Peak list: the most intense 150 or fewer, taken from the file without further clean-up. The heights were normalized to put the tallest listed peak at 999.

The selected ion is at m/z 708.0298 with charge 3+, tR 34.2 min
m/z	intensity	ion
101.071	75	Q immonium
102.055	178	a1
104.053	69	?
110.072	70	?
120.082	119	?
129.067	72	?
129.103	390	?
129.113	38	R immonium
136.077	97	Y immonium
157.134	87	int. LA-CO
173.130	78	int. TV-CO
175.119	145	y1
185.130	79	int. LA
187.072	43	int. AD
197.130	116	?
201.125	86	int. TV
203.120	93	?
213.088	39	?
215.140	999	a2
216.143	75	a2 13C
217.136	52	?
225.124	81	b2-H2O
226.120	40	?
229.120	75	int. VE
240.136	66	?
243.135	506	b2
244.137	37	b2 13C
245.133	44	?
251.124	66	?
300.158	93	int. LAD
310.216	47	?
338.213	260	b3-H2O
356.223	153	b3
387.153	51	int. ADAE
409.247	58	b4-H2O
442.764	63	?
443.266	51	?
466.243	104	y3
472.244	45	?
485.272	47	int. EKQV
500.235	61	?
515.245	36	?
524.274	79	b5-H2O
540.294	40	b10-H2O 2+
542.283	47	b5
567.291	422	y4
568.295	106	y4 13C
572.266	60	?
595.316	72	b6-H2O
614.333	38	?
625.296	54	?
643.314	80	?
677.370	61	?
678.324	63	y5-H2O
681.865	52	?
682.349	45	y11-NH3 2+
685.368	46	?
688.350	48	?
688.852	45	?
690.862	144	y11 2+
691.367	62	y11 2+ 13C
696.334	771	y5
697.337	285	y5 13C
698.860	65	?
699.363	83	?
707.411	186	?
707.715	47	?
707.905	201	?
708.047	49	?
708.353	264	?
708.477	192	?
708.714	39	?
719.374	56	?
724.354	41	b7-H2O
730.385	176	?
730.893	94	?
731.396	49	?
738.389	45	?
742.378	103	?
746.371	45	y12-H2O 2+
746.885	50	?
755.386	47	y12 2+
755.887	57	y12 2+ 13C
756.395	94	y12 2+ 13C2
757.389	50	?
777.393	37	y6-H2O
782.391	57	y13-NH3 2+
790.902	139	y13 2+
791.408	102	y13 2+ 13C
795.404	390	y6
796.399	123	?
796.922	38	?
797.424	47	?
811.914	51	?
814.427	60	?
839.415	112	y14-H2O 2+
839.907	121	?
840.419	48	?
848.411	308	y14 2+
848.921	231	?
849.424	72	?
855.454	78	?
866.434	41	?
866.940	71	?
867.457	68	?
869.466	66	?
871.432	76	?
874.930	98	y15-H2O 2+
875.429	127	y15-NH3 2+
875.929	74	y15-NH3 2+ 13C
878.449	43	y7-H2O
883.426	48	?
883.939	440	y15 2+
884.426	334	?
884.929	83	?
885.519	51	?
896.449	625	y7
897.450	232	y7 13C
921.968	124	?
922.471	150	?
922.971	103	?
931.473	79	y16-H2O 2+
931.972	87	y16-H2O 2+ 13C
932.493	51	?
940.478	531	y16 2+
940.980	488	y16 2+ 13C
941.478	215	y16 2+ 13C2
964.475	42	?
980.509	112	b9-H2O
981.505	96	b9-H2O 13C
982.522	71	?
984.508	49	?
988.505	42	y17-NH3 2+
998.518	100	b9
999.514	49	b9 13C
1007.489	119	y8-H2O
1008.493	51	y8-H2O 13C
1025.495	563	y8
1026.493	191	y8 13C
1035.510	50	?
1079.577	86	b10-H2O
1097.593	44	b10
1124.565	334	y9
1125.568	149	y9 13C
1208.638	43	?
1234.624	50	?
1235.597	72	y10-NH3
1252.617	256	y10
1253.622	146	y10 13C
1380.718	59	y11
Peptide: EILADAEKQVETVETQYR
Estimated confidence: firm, 99%
Could also be: n/a
Explained intensity: 67%; Precursor neutral mass: 2121.068 Da

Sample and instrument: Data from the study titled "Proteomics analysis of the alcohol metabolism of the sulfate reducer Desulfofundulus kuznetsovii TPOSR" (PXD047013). Sample source (organism): Desulfofundulus sp. TPOSR. Sample conditions: strain: TPOSR (DSM 110707); genome: GCF_011393055.1; material: cells; treatment: lactate (20 mM) as electron donor; time: mid-exponential phase. Proteins were digested with trypsin. Acquisition details: instrument Orbitrap Exploris 480, fragmentation HCD.